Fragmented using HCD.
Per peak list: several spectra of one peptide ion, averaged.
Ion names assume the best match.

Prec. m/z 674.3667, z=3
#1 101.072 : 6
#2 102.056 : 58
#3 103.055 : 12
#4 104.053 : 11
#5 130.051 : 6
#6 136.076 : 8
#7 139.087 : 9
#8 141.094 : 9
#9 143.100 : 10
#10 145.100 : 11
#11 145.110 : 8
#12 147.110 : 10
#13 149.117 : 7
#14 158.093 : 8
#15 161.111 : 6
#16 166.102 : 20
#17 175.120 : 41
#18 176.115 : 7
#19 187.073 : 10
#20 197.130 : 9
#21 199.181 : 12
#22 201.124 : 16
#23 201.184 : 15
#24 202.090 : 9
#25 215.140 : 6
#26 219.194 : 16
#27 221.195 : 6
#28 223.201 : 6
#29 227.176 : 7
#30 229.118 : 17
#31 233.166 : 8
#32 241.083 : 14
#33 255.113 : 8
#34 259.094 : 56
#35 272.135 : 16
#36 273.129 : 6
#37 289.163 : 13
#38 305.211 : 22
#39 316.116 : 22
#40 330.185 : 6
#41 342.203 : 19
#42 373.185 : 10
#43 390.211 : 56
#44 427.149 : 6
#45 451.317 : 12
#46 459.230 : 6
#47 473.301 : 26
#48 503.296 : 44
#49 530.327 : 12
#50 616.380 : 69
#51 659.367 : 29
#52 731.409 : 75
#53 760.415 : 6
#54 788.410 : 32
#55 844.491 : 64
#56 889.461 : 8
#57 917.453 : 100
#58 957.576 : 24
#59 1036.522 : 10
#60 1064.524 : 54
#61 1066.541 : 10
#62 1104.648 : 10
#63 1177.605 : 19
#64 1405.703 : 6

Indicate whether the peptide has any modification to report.
Reportable modification: yes; an iTRAQ 8-plex tag on the N-terminus.

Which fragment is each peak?
b6: 917.45
y6: 731.41
y5: 616.38
y7: 844.49
immonium E: 102.06
y3: 390.21
int EE: 259.09
b7: 1064.52
y4: 503.30
y1: 175.12
b5: 788.41
b4: 659.37
b2: 473.30
y8: 957.58
int GEE: 316.12
whole tag: 305.21
int LLD: 342.20
b8: 1177.61
int LD: 229.12
int LD-28: 201.12
y2-17: 272.14
int EE-18: 241.08
y2: 289.16
int LL-28: 199.18
b3: 530.33
int GE: 187.07
y9: 1104.65
a7: 1036.52
y3-17: 373.19
int LT-18: 197.13
a6: 889.46
y1-17: 158.09
int LL: 227.18
int LT: 215.14
b10: 1405.70
a5: 760.42

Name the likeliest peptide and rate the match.
  [iTRAQ8plex]-PAGEEEFLLDLLTNR - 99%

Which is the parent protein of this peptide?
Aconitate hydratase B (acnB, P36683), residues 38 to 52.

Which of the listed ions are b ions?
b2, b3, b4, b5, b6, b7, b8 and b10.

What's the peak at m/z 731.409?
m/z 731.409: y6, the last 6 residues (DLLTNR), charge 1+.